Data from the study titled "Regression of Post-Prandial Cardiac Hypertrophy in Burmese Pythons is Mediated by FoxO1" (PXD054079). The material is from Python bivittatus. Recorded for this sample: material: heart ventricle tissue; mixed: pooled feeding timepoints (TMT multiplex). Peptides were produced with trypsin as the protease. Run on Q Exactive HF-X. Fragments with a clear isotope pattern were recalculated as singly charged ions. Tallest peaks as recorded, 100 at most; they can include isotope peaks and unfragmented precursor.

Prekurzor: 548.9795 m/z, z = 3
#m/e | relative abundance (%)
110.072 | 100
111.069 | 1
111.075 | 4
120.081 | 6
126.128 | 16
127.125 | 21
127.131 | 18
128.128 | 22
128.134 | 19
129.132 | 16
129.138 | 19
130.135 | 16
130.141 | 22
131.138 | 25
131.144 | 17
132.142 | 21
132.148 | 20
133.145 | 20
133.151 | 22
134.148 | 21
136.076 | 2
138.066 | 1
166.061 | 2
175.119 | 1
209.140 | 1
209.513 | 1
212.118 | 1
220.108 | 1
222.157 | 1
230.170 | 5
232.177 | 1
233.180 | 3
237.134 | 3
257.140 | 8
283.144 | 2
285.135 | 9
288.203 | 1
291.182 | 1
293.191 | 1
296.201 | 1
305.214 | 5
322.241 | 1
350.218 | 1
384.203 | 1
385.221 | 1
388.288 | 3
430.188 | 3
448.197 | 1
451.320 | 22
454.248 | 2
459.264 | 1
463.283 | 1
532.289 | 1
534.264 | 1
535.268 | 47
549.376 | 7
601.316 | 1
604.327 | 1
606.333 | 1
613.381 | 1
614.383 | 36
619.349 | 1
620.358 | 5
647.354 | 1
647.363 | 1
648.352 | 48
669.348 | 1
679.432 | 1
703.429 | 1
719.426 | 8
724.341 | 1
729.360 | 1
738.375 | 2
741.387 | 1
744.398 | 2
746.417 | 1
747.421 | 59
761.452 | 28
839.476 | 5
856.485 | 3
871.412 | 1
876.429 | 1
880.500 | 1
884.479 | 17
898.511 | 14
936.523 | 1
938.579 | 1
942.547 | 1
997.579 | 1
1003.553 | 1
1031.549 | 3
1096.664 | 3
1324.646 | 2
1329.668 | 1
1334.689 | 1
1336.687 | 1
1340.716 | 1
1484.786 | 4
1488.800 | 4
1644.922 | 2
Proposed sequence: [+304.2071]-DDIVHFYK[+304.2071]
Match confidence: 99%
Runners-up: nothing close
Formula: C65[13C]14H119N13[15N]4O20 | Calculated mass: 1643.9168 Da | Precursor error: -0.1 ppm | Explained intensity: 90% | Bond coverage: 6 of 7 | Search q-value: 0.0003 | From protein: Insulin-degrading enzyme-like (LOC103061171, A0A9F2RDJ6) | Protein positions: 113-120 | Protein's organism: Python bivittatus
Peak identities:
451.320	y1 +K[+304.2071]
614.383	y2 +Y
761.452	y3 +F
898.511	y4 +H
997.579	y5 +V
535.268	b2 +[+304.2071]-DD
648.352	b3 +I
747.421	b4 +V
884.479	b5 +H
1031.549	b6 +F
880.500	y4-H2O
620.358	a3
719.426	a4
856.485	a5
1003.553	a6
1644.922	prec
209.140	VH-CO internal
237.134	VH internal
257.140	HF-CO internal
285.135	HF internal
350.218	IVH internal
384.203	VHF internal
448.197	HFY internal
110.072	imm(H)
120.081	imm(F)
136.076	imm(Y)
305.214	intact tag
126.128	tag reporter
127.125	tag reporter
127.131	tag reporter
128.128	tag reporter
128.134	tag reporter
129.132	tag reporter
129.138	tag reporter
130.135	tag reporter
130.141	tag reporter
131.138	tag reporter
131.144	tag reporter
132.142	tag reporter
132.148	tag reporter
133.145	tag reporter
133.151	tag reporter
134.148	tag reporter
111.075	imm(H) iso1